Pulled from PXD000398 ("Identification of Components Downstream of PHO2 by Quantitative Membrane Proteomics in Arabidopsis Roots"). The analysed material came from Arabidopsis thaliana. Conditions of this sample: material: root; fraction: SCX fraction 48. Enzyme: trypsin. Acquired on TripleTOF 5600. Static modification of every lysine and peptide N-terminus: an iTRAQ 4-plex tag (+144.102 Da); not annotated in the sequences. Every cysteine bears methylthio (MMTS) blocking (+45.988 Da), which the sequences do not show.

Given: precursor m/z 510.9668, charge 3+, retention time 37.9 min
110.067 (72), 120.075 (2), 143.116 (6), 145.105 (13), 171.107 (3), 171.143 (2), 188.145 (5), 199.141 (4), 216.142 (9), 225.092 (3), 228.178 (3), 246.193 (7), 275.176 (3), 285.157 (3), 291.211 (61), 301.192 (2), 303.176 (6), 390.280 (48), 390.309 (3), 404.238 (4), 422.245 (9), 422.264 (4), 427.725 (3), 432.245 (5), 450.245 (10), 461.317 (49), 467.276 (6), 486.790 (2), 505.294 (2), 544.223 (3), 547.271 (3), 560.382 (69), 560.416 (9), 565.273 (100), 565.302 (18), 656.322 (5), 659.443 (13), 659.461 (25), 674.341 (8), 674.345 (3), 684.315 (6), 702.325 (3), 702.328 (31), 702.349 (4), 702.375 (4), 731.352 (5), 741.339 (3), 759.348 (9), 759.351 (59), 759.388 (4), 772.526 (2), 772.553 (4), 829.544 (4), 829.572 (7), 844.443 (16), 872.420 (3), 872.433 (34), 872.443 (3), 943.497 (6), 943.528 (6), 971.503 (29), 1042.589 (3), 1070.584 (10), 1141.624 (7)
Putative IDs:
- ASFDHGLVVAVK (0.99)
PTMs: only the fixed ones; Chemical formula: C65[13C]6H115N17[15N]2O18; Calculated mass: 1529.8809 Da; Precursor error: -1.6 ppm; Source protein: Probable inactive receptor kinase At5g16590 (At5g16590, Q9FMD7); Location: 360-371; Species: Arabidopsis thaliana; Observed mass: 1529.879 Da; Stretches of unproven order: A1-S2
Peak assignments: 291.211: y1, 303.176: b2, 390.280: y2, 422.245: a3, 427.725: b7-H2O++, 432.245: b3-H2O, 450.245: b3, 461.317: y3, 505.294: p-NH3+++, 547.271: b4-H2O, 560.382: y4, 565.273: b4, 659.461: y5, 684.315: b5-H2O, 702.328: b5, 731.352: a6, 741.339: b6-H2O, 759.351: b6, 772.553: y6, 829.572: y7, 844.443: a7, 872.443: b7, 971.503: b8, 1070.584: b9, 1141.624: b10